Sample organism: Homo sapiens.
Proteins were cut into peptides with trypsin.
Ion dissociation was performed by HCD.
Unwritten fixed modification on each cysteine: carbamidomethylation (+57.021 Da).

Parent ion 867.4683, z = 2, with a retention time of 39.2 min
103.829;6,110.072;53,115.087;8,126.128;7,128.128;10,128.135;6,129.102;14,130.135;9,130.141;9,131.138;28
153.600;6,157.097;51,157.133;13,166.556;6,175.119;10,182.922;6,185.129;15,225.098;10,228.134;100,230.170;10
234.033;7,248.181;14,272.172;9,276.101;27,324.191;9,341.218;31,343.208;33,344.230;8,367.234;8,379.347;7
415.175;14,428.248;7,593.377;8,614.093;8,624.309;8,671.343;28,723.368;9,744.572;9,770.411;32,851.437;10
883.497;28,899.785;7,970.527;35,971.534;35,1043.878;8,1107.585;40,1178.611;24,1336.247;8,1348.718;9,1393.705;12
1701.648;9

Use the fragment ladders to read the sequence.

The precursor sits at m/z 867.4683 with charge 2+, so the neutral mass is 1732.922 Da.

y series, C-terminal end first, starting from the mass of water plus a proton (19.018):
y1 175.119: +156.101 = R
y2 272.172: +97.053 = P
y3 343.208: +71.036 = A
y? 671.343: +328.135 = an open gap
y? 770.411: +99.068 = V
y? 883.497: +113.086 = L/I
y? 970.527: +87.030 = S
y? 1107.585: +137.058 = H
y? 1178.611: +71.026 = A
y? 1393.705: +215.094 = perhaps N + T, or Q + S (order unknown)
Taking the last y ion from MH+ leaves 340.22 = an open gap

b series, read from the N-terminus, starting from a proton (1.007):
b? 157.097: +156.090 = perhaps R, or G + V (order unknown)
b? 228.134: +71.037 = A
b? 341.218: +113.084 = L/I
b? 428.248: +87.030 = S
b? 851.437: +423.189 = an open gap

The complement of y 1178.611 lies 128.08 from b 428.248: Q

Combined: [156.090]ALSQAHSLV[328.135]APR. These steps give only the mass of each gap. Leu and Ile weigh the same, so both are written L.

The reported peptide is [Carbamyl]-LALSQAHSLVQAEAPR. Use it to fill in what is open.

[Carbamyl]-L accounts for the 156.090 gap (calc. 156.090).
QAE accounts for the 328.135 gap (calc. 328.138).
Calculated mass 1732.922 Da; observed 1732.922 Da.

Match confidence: 99%
Marked peaks:
110.07 → immonium H
129.10 → a(1)+
157.10 → b(1)+
157.13 → int. AL-CO
175.12 → y(1)+
185.13 → int. AL
225.10 → int. HS
228.13 → b(2)+
272.17 → y(2)+
341.22 → b(3)+
343.21 → y(3)+
428.25 → b(4)+
671.34 → y(6)+
723.37 → b(14)-NH3++
770.41 → y(7)+
851.44 → b(8)+
883.50 → y(8)+
970.53 → y(9)+
971.53 → y(9)+ isotope
1107.59 → y(10)+
1178.61 → y(11)+
1393.71 → y(13)+